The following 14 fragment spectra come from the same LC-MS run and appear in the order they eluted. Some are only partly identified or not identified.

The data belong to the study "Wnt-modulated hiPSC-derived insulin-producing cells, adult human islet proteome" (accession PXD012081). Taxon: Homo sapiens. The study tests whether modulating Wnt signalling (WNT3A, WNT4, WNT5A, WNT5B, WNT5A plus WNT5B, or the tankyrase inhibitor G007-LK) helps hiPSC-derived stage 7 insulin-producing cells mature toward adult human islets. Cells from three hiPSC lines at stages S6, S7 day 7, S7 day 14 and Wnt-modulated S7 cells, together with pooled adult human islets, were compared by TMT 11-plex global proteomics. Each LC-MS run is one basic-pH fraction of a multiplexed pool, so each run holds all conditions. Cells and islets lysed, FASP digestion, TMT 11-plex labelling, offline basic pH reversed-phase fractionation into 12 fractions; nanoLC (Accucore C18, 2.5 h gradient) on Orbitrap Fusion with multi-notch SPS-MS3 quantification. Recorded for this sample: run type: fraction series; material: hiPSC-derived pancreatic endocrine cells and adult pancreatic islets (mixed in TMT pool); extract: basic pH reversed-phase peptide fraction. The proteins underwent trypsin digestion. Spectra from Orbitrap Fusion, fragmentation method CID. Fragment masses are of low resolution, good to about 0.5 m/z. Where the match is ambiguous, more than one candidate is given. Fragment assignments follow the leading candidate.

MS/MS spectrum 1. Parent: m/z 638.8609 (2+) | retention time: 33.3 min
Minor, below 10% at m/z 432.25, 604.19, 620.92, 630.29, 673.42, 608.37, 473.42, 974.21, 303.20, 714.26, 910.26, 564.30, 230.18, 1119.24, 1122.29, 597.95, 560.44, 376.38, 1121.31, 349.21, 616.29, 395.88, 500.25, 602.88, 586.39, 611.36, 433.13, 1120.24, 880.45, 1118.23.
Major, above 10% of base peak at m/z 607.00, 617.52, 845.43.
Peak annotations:
845.43: y6
432.25: b2
604.19: b4
673.42: y4
473.42: y2
433.13: b2 isotope
Proposed peptides: {"(tmt)-SN(deam)GDLSPK(tmt)": "firm, 98%"}

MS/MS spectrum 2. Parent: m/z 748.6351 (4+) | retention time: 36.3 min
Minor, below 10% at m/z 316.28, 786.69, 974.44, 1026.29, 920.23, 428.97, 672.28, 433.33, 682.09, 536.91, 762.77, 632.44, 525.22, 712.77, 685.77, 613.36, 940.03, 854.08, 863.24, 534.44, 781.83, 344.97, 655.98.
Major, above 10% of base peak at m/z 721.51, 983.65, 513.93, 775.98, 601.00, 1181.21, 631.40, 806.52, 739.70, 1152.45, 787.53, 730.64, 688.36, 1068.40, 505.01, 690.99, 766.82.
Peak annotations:
721.51: b14++
983.65: b20++
513.93: y9++
775.98: y15++
601.00: b11++
1181.21: b25++
631.40: y4
806.52: b16++
1152.45: b24++ or y11-H2O
688.36: y5
1068.40: b22++
690.99: y13++
766.82: y15-H2O++
316.28: y4++
974.44: b20-H2O++
1026.29: y9
428.97: y7++
433.33: y2
536.91: b9++
632.44: y4 isotope
685.77: b13++
613.36: y4-H2O
940.03: b19++
534.44: y3
344.97: y5++
Proposed peptides: {"(tmt)-GDRGETGAVGAP(ox)GAP(ox)GPP(ox)GSP(ox)GPAGPTGK(tmt)": "speculative, 35%", "anything else": "fair, 65%"}

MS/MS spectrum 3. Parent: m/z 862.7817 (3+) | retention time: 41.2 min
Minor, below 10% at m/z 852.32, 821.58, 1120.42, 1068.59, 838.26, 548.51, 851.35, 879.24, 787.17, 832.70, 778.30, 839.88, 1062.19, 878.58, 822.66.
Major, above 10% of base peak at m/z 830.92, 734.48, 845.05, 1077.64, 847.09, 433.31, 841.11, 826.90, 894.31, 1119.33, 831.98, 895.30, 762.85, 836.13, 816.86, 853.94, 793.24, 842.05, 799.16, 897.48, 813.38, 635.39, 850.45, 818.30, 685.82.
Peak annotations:
1077.64: b20++
847.09: y16++
433.31: y2
894.31: b6
1119.33: y9 or b9
762.85: y14++
793.24: b5
897.48: y17++
635.39: y4
685.82: b12++ or y12++
821.58: b15++
1068.59: b20-H2O++
778.30: b14++
878.58: b16++
Proposed peptides: {"(tmt)-SQPNHTPAGPPGPSSNPVSN(deam)GK(tmt)": "good, 90%"}

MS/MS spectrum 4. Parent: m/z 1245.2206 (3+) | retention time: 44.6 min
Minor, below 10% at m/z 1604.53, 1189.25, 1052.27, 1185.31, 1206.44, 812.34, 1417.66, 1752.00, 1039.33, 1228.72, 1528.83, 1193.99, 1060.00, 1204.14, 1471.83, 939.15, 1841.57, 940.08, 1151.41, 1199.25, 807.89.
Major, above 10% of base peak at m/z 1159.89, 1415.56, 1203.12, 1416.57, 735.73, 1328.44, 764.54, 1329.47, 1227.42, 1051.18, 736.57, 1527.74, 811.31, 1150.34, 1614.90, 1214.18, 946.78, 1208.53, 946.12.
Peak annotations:
1159.89: y23++
1415.56: b11
1203.12: y24++
1416.57: b11 isotope
735.73: y14++
1328.44: b10
764.54: y15++
1329.47: b10 isotope
1051.18: b18-H2O++ or b8
1527.74: y15
811.31: y8
946.78: y18++
1189.25: y11
812.34: y8 isotope
1039.33: y20++
1528.83: y15 isotope
1193.99: y24-H2O++
1060.00: b18++
939.15: y9
1841.57: b16
807.89: y16++
Proposed peptides: {"(tmt)-QGGYSQSNYNSPGSGQNYSGPPSSYQSSQGGYGR picked at isotope +1": "good, 85%", "anything else": "speculative, 15%"}

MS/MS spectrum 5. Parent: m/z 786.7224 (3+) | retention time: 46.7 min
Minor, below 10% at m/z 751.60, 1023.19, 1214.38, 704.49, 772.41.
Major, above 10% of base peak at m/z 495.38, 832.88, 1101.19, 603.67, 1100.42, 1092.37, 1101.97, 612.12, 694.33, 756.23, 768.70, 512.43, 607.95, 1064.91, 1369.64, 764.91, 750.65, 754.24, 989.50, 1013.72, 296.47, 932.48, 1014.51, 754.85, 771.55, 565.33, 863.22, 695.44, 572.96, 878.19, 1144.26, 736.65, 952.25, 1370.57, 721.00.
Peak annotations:
832.88: y15++
603.67: y10++
1092.37: b18++
612.12: b10++
694.33: b4
512.43: b8++
1013.72: y18++ or b17++
296.47: y4++
932.48: y17++
565.33: b3
695.44: b4 isotope
952.25: b7
Proposed peptides: {"(tmt)-TYAESGNAQAAAIC(cam)EYPRR picked at isotope +1": "firm, 98%"}

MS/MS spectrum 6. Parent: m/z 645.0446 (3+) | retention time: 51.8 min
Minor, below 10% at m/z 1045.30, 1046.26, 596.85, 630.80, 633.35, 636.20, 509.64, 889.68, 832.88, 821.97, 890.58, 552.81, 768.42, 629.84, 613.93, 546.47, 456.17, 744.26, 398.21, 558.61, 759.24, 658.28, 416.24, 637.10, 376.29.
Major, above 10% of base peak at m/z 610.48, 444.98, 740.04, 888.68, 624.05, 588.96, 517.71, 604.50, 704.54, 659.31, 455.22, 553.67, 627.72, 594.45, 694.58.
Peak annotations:
444.98: b4++
888.68: b4
594.45: b7++
694.58: b9++
889.68: b4 isotope
629.84: b8++
546.47: y3
744.26: b10++
398.21: b2-H2O
416.24: b2
376.29: y1
Proposed peptides: {"(tmt)-ADK(tmt)N(deam)EVAAEVAK(tmt)": "firm, 99%"}

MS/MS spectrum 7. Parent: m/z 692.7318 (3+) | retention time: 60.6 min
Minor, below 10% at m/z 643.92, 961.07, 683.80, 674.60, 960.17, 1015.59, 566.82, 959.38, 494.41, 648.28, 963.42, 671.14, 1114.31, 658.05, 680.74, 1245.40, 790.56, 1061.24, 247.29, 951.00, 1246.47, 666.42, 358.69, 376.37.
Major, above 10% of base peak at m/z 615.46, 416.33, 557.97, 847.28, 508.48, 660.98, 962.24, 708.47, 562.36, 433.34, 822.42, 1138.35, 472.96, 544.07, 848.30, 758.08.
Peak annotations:
615.46: b7++
416.33: b3++
557.97: b6++
847.28: y6
508.48: b5++
660.98: y4
962.24: y7
708.47: b9++
562.36: y3
433.34: y2
822.42: b11++
472.96: b4++ or y7-H2O++
544.07: y3-H2O
848.30: y6 isotope
758.08: b10++
643.92: b8++
1015.59: b5
566.82: y9++
963.42: y7 isotope
680.74: y11++
1245.40: y10
790.56: y5
1246.47: y10 isotope
358.69: b2++
376.37: y1
Proposed peptides: {"(tmt)-K(tmt)EDIAVN(deam)GEVEGK(tmt)": "firm, 99%"}

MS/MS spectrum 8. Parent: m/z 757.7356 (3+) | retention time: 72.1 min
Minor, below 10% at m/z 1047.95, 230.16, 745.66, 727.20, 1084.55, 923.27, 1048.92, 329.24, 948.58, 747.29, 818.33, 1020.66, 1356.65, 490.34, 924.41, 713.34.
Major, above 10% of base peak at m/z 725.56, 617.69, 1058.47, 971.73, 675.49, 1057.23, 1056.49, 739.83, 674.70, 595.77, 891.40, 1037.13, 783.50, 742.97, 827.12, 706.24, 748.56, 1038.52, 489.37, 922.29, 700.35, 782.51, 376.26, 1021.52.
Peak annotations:
617.69: y9++
971.73: y15++
739.83: y11++
891.40: b14++
1037.13: b7
827.12: b13++
706.24: b4
489.37: y2
922.29: b6
376.26: y1
727.20: b11++
923.27: b6 isotope
329.24: b1
747.29: y4
818.33: y5
Proposed peptides: {"(tmt)-VFTESEDRTASAEEIK(tmt) picked at isotope +1": "firm, 99%"}

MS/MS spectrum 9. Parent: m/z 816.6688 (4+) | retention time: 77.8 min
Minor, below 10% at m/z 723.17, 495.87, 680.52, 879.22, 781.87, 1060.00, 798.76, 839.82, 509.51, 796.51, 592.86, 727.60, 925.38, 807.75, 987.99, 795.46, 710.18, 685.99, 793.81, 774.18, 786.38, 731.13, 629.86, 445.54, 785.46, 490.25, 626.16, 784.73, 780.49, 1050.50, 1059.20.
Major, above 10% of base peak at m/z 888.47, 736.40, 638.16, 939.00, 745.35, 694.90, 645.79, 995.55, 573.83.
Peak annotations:
736.40: b10-H2O++
638.16: b8++
939.00: y13++
745.35: b10++ or y9++
694.90: b9++
645.79: y7++
573.83: b7++
495.87: y4++
987.99: b15++
793.81: b11++
774.18: b4
490.25: b2
Proposed peptides: {"(tmt)-MEFHDQ(deam)QELTPSTAEPSDQK(tmt)EK(tmt)": "speculative, 25%", "(tmt)-MEFHDQQELTPSTAEPSDQ(deam)K(tmt)EK(tmt)": "speculative, 25%", "(tmt)-MEFHDQQ(deam)ELTPSTAEPSDQK(tmt)EK(tmt)": "speculative, 20%", "(tmt)-MEFHDQQELTPSTAEPSDQK(tmt)EK(tmt) picked at isotope +1": "speculative, 20%"}
Deamidation and a 13C precursor both add about 1 Da.

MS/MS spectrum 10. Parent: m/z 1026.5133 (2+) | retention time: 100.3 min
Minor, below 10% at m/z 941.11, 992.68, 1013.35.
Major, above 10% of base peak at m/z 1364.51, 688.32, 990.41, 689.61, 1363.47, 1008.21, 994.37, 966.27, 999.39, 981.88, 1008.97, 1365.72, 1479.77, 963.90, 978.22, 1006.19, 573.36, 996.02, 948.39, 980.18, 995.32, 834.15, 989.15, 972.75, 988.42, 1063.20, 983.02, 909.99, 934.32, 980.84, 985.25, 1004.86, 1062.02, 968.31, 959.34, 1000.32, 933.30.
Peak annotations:
688.32: y5
689.61: y10++
1363.47: b9
573.36: b3 or y4-H2O
834.15: b5
933.30: b6
Proposed peptides: {"(tmt)-VEDTC(cam)VEWDPTGGK(tmt) picked at isotope +1": "tentative, 60%", "anything else": "tentative, 40%"}

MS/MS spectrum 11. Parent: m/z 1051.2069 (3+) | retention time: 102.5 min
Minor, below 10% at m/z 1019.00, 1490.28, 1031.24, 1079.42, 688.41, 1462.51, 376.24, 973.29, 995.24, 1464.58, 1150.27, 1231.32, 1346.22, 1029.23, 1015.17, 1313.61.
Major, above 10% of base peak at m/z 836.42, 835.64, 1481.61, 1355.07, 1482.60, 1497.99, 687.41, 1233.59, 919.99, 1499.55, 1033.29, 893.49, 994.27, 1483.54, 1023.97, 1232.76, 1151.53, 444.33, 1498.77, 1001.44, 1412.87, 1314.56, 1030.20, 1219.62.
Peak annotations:
836.42: y11++
1481.61: b11
1355.07: y20++
1482.60: b11 isotope
687.41: y4
919.99: b12++
893.49: y12++
1023.97: y14++
1151.53: b17++
444.33: b2
1001.44: b13++
1030.20: b14++
1079.42: b15++
688.41: y4 isotope
376.24: y1
973.29: y13++ or b7-H2O
1015.17: y14-H2O++
1313.61: y10
Proposed peptides: {"(tmt)-VDC(cam)TANTNTC(cam)N(deam)K(tmt)YGVSGYPTLK(tmt)": "good, 95%"}

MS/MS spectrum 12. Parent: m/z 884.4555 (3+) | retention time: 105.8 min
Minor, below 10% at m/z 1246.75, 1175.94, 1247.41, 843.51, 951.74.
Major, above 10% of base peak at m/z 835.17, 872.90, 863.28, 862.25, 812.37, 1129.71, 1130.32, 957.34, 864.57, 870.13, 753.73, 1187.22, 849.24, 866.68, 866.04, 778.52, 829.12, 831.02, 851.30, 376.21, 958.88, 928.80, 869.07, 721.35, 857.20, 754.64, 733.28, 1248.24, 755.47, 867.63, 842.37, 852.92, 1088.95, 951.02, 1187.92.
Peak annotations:
872.90: y10++
812.37: b11++
864.57: y5
778.52: b6
376.21: y1
958.88: b13++
1088.95: b15++
1175.94: y16++
Proposed peptides: {"(tmt)-ASESSSEEK(tmt)DDYEIFVK(tmt) picked at isotope +1": "good, 90%"}

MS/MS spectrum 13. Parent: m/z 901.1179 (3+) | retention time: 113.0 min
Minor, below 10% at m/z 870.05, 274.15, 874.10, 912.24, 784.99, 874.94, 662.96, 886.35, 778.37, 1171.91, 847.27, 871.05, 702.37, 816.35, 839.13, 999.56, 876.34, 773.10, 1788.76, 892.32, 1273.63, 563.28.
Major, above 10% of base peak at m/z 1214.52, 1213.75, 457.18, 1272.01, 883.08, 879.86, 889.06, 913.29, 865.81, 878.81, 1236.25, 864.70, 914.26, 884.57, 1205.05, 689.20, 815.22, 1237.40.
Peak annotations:
1213.75: b17++
878.81: y12++
1205.05: b17-NH3++ or b17-H2O++
689.20: y9++
274.15: y2
702.37: b4
999.56: y15++
Proposed peptides: {"(tmt)-ETLEAGNYESPMELC(cam)K(tmt)DVR picked at isotope +2": "speculative, 25%", "(tmt)-ETLEAGN(deam)YESPMELC(cam)K(tmt)DVR picked at isotope +1": "speculative, 20%", "anything else": "tentative, 55%"}
Deamidation and a 13C precursor both add about 1 Da.

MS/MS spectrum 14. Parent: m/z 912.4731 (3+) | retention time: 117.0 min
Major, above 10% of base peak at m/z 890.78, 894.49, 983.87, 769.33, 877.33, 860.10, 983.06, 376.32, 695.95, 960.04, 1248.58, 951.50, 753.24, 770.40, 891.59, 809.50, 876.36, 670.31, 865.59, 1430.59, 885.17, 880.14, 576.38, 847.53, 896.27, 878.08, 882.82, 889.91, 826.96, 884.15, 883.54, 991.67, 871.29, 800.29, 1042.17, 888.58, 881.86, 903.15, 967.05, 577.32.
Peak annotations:
983.87: y15++
769.33: b5
376.32: y1
695.95: b11++
753.24: y4
770.40: b5 isotope
670.31: b4
883.54: b14++
991.67: b16++
1042.17: b17++
Proposed peptides: {"(tmt)-TTTHVPPELGQIM(ox)DSETFEK(tmt) picked at isotope +1": "good, 85%", "anything else": "speculative, 15%"}